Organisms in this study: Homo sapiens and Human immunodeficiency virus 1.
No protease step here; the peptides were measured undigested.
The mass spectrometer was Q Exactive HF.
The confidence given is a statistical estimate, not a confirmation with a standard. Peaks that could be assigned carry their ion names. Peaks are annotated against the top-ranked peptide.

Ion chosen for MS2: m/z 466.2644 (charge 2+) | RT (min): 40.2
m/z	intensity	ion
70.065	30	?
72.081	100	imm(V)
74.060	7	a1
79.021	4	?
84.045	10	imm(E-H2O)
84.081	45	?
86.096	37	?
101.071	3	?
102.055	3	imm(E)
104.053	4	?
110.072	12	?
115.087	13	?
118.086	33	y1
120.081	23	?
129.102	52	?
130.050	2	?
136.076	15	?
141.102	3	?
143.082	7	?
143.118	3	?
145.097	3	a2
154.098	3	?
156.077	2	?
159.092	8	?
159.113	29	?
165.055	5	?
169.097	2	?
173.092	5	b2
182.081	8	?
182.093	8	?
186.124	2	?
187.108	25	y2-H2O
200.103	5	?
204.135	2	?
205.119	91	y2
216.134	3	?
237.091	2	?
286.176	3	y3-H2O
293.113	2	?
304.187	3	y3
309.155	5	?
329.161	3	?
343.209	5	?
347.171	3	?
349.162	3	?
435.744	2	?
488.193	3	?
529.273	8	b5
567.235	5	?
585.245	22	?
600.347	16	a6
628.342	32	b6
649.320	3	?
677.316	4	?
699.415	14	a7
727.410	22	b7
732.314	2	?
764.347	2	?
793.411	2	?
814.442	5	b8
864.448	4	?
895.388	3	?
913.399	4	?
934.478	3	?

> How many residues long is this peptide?
9 residues long.

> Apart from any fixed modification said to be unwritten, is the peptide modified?
None to report.

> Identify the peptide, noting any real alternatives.
TAREAVVSV
Reliability: very strong, 99%
Close rivals: nothing close

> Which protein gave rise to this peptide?
E3 ubiquitin-protein ligase RNF5 (RNF5, Q99942, Homo sapiens), residues 33 to 41.

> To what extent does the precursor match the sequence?
Computed m/z 466.2640, giving +0.9 ppm error.

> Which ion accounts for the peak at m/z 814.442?
m/z 814.442 is due to b8, that is, the first 8 residues (TAREAVVS), charge 1+.

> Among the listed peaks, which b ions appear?
b2, b5, b6, b7 and b8.